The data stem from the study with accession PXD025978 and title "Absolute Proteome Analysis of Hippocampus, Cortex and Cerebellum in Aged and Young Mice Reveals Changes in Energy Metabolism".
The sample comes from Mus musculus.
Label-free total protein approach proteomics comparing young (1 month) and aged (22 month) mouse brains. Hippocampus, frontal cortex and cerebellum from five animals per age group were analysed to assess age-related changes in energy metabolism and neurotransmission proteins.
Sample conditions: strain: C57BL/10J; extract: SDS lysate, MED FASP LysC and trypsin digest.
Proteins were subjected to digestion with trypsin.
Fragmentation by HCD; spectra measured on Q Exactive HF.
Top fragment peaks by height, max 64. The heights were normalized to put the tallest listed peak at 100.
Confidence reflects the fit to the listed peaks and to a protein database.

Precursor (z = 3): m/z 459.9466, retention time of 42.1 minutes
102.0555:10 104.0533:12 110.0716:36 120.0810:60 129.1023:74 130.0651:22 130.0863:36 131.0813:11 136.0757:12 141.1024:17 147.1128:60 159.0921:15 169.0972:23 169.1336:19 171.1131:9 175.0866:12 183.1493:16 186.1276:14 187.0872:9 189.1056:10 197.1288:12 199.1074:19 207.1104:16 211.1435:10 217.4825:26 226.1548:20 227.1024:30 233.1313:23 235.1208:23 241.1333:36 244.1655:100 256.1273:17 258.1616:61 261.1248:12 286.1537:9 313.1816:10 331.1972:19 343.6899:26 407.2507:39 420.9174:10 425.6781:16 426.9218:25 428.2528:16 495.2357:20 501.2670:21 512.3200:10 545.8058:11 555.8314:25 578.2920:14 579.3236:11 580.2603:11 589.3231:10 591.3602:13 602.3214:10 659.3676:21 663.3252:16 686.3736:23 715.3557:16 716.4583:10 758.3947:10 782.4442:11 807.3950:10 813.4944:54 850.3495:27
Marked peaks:
147.1128,y1 +K
813.4944,y7
407.2507,y7^2
512.3200,y9^2 +PL
555.8314,y10^2 +S
591.3602,y11^2 +A
426.9218,y12^3 +P
197.1288,b2 +VP
129.1023,y1-18
130.0863,y1-17
169.1336,a2
Best candidate: VPASPLPGLDRKK
ID confidence: fairly confident, 90%
Mods: none
Elemental formula: C62H108N18O17
Intensity explained: 26%
Bond coverage: 6 of 12
Organism: Mus musculus
Observed mass: 1376.818 Da
Stretches of unproven order: P5-L6, P7-K12